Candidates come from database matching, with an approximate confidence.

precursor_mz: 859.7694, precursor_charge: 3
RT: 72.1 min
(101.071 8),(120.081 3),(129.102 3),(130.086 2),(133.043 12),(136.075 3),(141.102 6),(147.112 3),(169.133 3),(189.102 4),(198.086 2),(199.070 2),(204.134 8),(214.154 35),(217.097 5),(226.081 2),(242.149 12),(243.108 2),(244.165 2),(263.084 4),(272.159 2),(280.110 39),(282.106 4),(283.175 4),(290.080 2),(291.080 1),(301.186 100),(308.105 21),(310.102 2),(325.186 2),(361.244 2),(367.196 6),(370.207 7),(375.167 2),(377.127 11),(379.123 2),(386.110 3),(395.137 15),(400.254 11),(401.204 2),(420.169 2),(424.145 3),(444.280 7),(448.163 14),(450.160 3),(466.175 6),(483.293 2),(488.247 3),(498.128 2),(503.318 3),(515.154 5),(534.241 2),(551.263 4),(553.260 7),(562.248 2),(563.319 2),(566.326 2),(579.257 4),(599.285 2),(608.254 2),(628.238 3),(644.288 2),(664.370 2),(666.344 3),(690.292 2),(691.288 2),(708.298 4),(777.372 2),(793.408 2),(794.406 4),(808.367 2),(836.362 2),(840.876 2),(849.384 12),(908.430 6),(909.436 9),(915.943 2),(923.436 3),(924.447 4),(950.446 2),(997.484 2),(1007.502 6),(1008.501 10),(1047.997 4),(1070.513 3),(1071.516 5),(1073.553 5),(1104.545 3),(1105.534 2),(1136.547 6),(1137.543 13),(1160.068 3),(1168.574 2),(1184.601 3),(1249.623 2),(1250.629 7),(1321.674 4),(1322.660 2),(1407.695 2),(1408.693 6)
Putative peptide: [Carbamidomethyl]-AIQLTYNPDESSKPNMIDAATLK - 0.40
Measured neutral mass: 2576.286 Da
Fragment annotation:
mz,ion
147.11,y1
361.24,y3
503.32,y5
1073.55,y10
915.94,y17^2
997.48,y18^2
1048.00,y19^2
1104.55,y20^2
1168.57,y21^2
242.15,b2
370.21,b3
483.29,b4
129.10,y1-H2O
130.09,y1-NH3
1160.07,y21-NH3^2
566.33,b5-H2O
101.07,a1
214.15,a2
136.08,Y immonium

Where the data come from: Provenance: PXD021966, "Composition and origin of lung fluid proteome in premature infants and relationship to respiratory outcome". Taxonomy: Homo sapiens. Experimental condition: material: blood plasma; clinical group: intubated premature infant with lung injury. Proteolysis was carried out with trypsin. Fragmentation by HCD; spectra measured on Q Exactive.